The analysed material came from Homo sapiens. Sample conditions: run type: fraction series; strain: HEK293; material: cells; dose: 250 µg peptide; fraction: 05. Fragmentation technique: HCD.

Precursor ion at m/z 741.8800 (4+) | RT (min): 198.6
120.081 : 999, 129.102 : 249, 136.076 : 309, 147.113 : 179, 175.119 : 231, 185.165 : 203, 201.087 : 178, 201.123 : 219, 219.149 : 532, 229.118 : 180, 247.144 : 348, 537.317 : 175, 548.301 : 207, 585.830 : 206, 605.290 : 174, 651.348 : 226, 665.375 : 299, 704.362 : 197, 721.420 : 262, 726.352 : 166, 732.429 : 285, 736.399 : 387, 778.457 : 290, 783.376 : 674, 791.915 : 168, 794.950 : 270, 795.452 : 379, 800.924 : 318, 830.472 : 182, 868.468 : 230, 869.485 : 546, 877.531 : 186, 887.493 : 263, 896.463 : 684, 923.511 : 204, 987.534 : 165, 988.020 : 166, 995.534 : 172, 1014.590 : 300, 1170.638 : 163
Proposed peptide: FVAESAVAGSAEAN[Deamidated]AFSVLQHVLGAGPHVK
Reliability: leaning
Alternatives: FVAESAVAGSAEANAFSVLQHVLGAGPHVK picked at isotope +1, doubtful
Organism: Homo sapiens
Explained peaks, taking the likeliest candidate: 120.081 = immonium F, 129.102 = y1-H2O, 147.113 = y1, 201.087 = internal AE, 219.149 = a2, 247.144 = b2, 537.317 = y5, 605.290 = b6, 665.375 = y7, 704.362 = b7, 721.420 = y14++, 778.457 = y8, 794.950 = y15++, 795.452 = y15++ 13C, 830.472 = y16++, 877.531 = y9, 923.511 = y18++, 988.020 = y19++, 1014.590 = y10